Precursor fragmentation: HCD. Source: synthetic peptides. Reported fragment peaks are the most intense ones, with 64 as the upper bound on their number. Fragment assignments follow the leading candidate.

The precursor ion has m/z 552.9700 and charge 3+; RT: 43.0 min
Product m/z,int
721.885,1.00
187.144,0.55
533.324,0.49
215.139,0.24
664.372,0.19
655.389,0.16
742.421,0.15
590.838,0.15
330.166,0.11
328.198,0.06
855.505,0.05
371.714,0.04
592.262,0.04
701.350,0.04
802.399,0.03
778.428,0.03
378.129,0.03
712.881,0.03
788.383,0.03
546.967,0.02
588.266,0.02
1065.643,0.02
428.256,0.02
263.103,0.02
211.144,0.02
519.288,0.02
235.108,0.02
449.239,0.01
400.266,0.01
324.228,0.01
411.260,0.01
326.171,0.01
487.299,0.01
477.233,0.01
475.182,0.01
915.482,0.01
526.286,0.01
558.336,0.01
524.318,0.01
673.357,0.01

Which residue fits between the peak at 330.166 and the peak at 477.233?
Measured gap 147.067 versus residue mass 147.068: a match to phenylalanine (F).

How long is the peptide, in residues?
Length: 15 residues.

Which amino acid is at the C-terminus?
It is arginine (R).

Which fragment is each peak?
y3 400.266 | y4 487.299 | y5 558.336 | y6 655.389 | y6++ 328.198 | y7 742.421 | y7++ 371.714 | y8 855.505 | y8++ 428.256 | y10 1065.643 | y10++ 533.324 | y11++ 590.838 | y12++ 664.372 | y13++ 721.885 | y14++ 778.428 | y14+++ 519.288 | b2 215.139 | b3 330.166 | b4 477.233 | b5 592.262 | b7 802.399 | b8 915.482 | y10-H2O++ 524.318 | y13-H2O++ 712.881 | a2 187.144 | a4 449.239 | precursor-H2O+++ 546.967 | internal PL 211.144 | internal DF-CO 235.108 | internal DF 263.103 | internal PLL 324.228 | internal DPL 326.171 | internal DFD 378.129 | internal PLLS 411.260 | internal DFDP 475.182

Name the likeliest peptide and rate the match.
TLDFDPLLSPASPKR
Confidence in the match: very strong, 99%
Also possible: none found